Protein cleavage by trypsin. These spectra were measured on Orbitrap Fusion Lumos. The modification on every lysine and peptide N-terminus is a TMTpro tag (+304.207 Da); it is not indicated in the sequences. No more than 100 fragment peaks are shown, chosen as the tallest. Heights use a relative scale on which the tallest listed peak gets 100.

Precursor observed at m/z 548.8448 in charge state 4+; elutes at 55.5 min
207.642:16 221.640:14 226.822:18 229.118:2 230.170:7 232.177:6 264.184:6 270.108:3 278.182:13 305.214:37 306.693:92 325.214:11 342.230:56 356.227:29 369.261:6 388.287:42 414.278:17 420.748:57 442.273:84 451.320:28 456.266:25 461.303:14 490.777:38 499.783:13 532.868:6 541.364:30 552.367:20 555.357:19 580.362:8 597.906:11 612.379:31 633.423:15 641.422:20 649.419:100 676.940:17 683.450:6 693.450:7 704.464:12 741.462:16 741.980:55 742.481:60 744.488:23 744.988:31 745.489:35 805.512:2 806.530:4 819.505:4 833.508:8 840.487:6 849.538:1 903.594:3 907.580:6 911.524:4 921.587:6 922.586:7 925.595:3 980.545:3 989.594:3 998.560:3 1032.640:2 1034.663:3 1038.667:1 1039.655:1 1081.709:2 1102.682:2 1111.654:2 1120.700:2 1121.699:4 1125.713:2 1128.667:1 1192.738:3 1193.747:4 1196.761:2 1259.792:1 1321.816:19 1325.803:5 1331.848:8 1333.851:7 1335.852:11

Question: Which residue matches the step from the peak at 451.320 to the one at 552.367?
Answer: A gap of 101.047 fits threonine (T), residue mass 101.048.

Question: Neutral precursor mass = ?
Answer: Evaluating 4 × (m/z − 1.00728) gives 2191.350 Da.

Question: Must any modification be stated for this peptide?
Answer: Modifications to report: none.

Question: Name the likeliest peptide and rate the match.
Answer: HLGVEASLKPTK
ID confidence: confident, 99%
Alternative assignments: none

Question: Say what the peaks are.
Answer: 221.640 = b1²⁺, 229.118 = VE internal, 278.182 = b2²⁺, 305.214 = whole tag, 306.693 = b3²⁺, 325.214 = y3²⁺, 356.227 = b4²⁺, 414.278 = a1, 420.748 = b5²⁺, 442.273 = b1, 451.320 = y1, 456.266 = b6²⁺, 490.777 = b7-H2O²⁺, 499.783 = b7²⁺, 541.364 = y4²⁺, 552.367 = y2, 555.357 = b2, 597.906 = y5²⁺, 612.379 = b3, 633.423 = SLK internal, 641.422 = y6²⁺, 649.419 = y3, 676.940 = y7²⁺, 704.464 = ASLK internal, 741.462 = y8²⁺, 744.488 = LKPT internal, 819.505 = y10²⁺, 840.487 = b5, 911.524 = b6, 980.545 = b7-H2O, 998.560 = b7, 1335.852 = y7-NH3

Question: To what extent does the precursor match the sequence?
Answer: Error in ppm: -0.4 (calculated m/z 548.8450).

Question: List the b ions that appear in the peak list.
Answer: b1, b2, b3, b4, b5, b6 and b7.

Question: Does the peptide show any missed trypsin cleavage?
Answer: No site was missed.

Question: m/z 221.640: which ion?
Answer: Ion b1²⁺ is the peak at m/z 221.640: the first residue (H), charge 2+.